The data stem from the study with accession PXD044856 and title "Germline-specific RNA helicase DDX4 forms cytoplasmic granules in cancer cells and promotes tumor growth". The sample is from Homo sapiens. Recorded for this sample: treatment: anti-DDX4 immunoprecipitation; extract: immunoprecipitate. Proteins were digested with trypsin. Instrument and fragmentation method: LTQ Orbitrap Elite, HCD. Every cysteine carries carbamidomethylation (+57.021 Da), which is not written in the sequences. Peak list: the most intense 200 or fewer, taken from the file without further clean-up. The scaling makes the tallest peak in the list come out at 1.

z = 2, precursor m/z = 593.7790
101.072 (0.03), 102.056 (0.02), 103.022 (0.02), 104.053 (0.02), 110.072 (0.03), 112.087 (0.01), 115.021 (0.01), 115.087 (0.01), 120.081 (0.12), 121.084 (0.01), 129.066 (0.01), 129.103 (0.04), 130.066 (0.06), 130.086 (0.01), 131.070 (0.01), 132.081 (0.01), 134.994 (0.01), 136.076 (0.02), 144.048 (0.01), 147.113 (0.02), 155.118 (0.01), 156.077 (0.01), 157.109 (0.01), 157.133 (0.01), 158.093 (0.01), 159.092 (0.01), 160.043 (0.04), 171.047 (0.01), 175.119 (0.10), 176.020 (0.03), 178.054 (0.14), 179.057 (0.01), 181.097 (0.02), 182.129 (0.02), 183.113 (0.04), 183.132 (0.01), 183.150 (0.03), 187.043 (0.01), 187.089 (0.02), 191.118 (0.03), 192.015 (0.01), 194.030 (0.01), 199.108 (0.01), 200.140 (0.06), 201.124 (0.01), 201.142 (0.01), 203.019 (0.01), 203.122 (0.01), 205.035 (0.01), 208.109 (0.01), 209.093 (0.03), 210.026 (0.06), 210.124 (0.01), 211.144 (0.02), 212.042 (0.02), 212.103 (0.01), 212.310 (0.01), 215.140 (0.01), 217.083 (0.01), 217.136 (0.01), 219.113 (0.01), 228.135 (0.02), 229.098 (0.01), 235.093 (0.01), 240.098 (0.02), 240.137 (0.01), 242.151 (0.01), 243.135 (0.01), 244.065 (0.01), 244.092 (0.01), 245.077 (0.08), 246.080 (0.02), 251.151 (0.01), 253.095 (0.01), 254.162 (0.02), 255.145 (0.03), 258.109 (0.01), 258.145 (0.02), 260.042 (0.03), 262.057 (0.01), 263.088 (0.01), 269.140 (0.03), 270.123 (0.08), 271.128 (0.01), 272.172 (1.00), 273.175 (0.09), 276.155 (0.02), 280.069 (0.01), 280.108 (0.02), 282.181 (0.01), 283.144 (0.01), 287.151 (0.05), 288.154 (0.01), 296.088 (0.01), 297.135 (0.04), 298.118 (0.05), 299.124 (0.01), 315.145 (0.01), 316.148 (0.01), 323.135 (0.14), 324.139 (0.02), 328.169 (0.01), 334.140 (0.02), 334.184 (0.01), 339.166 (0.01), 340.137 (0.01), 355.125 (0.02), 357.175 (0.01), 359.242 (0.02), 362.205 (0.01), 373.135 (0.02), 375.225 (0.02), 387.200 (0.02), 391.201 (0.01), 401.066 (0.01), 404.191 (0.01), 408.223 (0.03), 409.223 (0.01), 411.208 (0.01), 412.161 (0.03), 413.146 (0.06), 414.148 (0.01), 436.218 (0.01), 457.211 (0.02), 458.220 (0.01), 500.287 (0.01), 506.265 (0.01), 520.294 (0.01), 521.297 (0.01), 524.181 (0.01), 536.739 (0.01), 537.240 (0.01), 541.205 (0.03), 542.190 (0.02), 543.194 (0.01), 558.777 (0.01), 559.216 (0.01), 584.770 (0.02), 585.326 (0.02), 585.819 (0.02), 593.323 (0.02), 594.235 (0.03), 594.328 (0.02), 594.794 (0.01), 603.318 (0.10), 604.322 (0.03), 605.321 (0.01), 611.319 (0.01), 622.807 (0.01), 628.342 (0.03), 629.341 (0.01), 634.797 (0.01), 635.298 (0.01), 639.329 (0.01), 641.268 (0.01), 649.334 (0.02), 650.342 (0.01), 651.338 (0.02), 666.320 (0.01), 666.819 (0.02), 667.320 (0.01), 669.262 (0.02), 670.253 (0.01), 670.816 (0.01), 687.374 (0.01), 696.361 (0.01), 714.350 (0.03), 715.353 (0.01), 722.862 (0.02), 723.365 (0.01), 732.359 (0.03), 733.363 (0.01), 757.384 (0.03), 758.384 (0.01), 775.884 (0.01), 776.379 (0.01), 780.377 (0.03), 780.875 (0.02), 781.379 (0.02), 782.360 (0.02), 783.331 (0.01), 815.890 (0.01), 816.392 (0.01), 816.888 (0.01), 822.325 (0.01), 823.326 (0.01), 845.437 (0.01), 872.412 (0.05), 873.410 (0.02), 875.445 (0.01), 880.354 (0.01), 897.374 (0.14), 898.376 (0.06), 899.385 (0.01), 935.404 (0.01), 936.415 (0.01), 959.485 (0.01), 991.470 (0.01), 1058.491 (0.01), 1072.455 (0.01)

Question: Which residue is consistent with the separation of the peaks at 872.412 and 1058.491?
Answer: A residue mass of 186.079, that of tryptophan (W), matches the observed gap of 186.079.

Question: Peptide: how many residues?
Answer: A total of 9 residues.

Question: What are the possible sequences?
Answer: QWDEQLDPR, firm, 99%

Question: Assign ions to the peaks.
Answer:
101.072 → a1
102.056 → Imm-E
112.087 → Imm-R-NH3
157.109 → y1-H2O
158.093 → y1-NH3
159.092 → Imm-W
175.119 → y1
217.083 → int. DE-CO
240.098 → int. EQ-H2O
242.151 → int. QL
245.077 → int. DE
246.080 → int. DE 13C
254.162 → y2-H2O
255.145 → y2-NH3
258.109 → int. EQ
272.172 → y2
273.175 → y2 13C
287.151 → a2
288.154 → a2 13C
297.135 → b2-H2O
298.118 → b2-NH3
299.124 → b2-NH3 13C
315.145 → b2
355.125 → int. DEQ-H2O
357.175 → int. QLD
373.135 → int. DEQ
387.200 → y3
412.161 → b3-H2O
413.146 → b3-NH3
414.148 → b3-NH3 13C
500.287 → y4
541.205 → b4-H2O
542.190 → b4-NH3
543.194 → b4-NH3 13C
559.216 → b4
584.770 → precursor-H2O++
611.319 → y5-NH3
628.342 → y5
629.341 → y5 13C
669.262 → b5-H2O
670.253 → b5-NH3
757.384 → y6
758.384 → y6 13C
783.331 → b6-NH3
872.412 → y7
873.410 → y7 13C
897.374 → b7-H2O
898.376 → b7-H2O 13C
899.385 → b7-H2O 13C2
1058.491 → y8

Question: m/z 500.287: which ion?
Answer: You are looking at y4 at m/z 500.287, which corresponds to the last 4 residues (LDPR), charge 1+.

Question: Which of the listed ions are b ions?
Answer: b2 and b4.